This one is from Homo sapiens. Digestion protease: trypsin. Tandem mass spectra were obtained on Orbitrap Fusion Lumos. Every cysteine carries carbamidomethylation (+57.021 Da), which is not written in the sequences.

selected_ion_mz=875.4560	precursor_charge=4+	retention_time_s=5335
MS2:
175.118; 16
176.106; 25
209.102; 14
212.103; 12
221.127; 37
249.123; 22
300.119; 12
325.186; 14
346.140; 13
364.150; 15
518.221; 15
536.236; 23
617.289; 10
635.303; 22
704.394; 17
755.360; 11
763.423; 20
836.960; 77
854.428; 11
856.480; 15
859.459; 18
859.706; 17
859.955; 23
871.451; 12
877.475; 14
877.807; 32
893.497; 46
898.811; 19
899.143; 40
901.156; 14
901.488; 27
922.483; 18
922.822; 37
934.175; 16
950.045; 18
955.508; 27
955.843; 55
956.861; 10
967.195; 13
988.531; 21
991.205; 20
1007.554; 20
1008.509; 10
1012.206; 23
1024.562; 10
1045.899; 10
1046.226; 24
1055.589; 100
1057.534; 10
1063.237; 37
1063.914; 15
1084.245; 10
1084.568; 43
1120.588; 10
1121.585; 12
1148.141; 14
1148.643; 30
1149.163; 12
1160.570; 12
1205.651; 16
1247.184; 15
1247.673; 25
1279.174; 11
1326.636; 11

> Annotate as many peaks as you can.
175.118 [y1] | 856.480 [y8] | 763.423 [y14^2] | 836.960 [y15^2] | 893.497 [y16^2] | 950.045 [y17^2] | 1055.589 [y19^2] | 1148.141 [y21^2] | 1205.651 [y22^2] | 1279.174 [y23^2] | 898.811 [y24^3] | 922.483 [y25^3] | 955.508 [y26^3] | 988.531 [y27^3] | 1012.206 [y28^3] | 1045.899 [y29^3] | 1084.245 [y30^3] | 249.123 [b2] | 364.150 [b3] | 536.236 [b5] | 635.303 [b6] | 1247.184 [y23-CH4SO^2] | 346.140 [b3-H2O] | 518.221 [b5-H2O] | 617.289 [b6-H2O] | 221.127 [a2] | 859.459 [p-CH4SO^4] | 209.102 [internal AH] | 212.103 [internal PN] | 325.186 [internal PNL] | 859.706 [p-CH4SO^4 M+1] | 859.955 [p-CH4SO^4 M+2] | 899.143 [y24^3 M+1] | 922.822 [y25^3 M+1] | 955.843 [y26^3 M+1] | 1046.226 [y29^3 M+1] | 1148.643 [y21^2 M+1]

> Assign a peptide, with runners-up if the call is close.
FTDTAVVAHM(+15.99)DGKPNLIFQVANTRPSPLTSVR
Conf.: 99%

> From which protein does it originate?
Inward rectifier potassium channel 13 (KCNJ13, O60928), residues 172 to 203.

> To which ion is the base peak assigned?
At m/z 1055.589 the ion is y19^2, which denotes the last 19 residues (PNLIFQVANTRPSPLTSVR), charge 2+.

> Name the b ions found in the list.
b2, b3, b5 and b6.

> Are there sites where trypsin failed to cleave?
Zero.